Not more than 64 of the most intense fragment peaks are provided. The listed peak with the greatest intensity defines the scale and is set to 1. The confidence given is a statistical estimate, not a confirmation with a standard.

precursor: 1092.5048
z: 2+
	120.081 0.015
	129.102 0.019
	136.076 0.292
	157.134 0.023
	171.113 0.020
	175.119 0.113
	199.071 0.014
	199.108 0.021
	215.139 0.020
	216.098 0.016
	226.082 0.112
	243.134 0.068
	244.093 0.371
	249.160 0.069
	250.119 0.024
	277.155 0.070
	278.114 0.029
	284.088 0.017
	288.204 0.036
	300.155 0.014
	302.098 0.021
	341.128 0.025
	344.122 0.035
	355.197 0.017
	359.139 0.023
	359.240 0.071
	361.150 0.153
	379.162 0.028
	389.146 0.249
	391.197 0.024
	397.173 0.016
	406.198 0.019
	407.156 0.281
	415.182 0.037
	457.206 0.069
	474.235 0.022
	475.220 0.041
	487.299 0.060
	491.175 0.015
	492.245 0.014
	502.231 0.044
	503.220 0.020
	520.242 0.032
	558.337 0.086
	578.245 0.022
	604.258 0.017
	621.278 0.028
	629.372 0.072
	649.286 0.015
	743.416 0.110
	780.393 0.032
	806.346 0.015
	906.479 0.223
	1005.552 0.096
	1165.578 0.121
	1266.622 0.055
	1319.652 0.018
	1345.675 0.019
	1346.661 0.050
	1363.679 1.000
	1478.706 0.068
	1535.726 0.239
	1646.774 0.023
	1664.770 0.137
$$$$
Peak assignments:
175.12  y1
288.20  y2
359.24  y3
487.30  y4
558.34  y5
629.37  y6
743.42  y7
906.48  y8
1005.55  y9
1165.58  y10
1266.62  y11
1363.68  y12
1478.71  y13
1535.73  y14
1664.77  y15
244.09  b2
407.16  b3
520.24  b4
649.29  b5
1345.68  y12-H2O
1346.66  y12-NH3
1646.77  y15-H2O
226.08  b2-H2O
389.15  b3-H2O
502.23  b4-H2O
216.10  a2
379.16  a3
492.25  a4
171.11  PT-CO internal
199.11  PT internal
215.14  LE-CO internal
243.13  LE internal
249.16  YL-CO internal
250.12  NY-CO internal
277.16  YL internal
278.11  NY internal
284.09  EGD-H2O internal
300.16  LEG internal
302.10  EGD internal
341.13  PTC[+57.0215]-H2O internal
359.14  PTC[+57.0215] internal
391.20  NYL internal
406.20  YLE internal
415.18  LEGD internal
136.08  immonium Y
Best match: ENYLEGDPTC[+57.0215]VYNAAQALR (99%)
Mods: carbamidomethylation on C10 | Molecular formula: C93H142N26O33S | Cleavages seen: 17 of 18 | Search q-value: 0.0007 | Measured neutral mass: 2182.995 Da | Order not shown by the fragments: E1-N2

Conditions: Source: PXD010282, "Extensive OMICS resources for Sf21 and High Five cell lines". Species in the dataset: Spodoptera frugiperda and Trichoplusia ni. The sample: strain: Sf21; material: cells; extract: tryptic peptides, high pH reversed-phase prefractionated; method: MaxQuant Andromeda peak list, HCD FTMS. Peptides were produced with trypsin as the protease. Peaks come from MaxQuant's processed lists, in which most multiply charged fragments are given as 1+.